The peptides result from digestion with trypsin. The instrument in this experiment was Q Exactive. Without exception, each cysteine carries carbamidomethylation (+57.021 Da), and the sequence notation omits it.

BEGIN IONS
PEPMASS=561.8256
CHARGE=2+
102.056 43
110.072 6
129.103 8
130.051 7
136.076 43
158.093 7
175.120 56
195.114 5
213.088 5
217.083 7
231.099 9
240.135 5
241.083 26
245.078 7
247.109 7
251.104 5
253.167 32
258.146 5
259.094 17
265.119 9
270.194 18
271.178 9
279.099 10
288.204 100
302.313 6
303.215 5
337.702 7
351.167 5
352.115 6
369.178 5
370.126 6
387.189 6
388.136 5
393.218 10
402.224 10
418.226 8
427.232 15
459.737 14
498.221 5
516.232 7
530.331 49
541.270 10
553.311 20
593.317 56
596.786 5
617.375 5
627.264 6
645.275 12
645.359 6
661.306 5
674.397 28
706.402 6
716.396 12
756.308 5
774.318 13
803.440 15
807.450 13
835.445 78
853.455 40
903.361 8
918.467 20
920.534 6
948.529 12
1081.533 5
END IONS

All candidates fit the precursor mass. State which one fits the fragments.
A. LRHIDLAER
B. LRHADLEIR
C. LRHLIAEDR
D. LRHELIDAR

Answer B: LRHADLEIR.

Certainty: 99%
Assignments: y1 = 175.120, y2 = 288.204, y4 = 530.331, y5 = 645.359, y6 = 716.396, y7 = 853.455, y7++ = 427.232, b2 = 270.194, b5 = 593.317, b6 = 706.402, b7 = 835.445, b7++ = 418.226, b8 = 948.529, y1-NH3 = 158.093, y2-NH3 = 271.178, b2-NH3 = 253.167, a7 = 807.450, a8 = 920.534, precursor-NH3++ = 553.311, imm(E) = 102.056, imm(H) = 110.072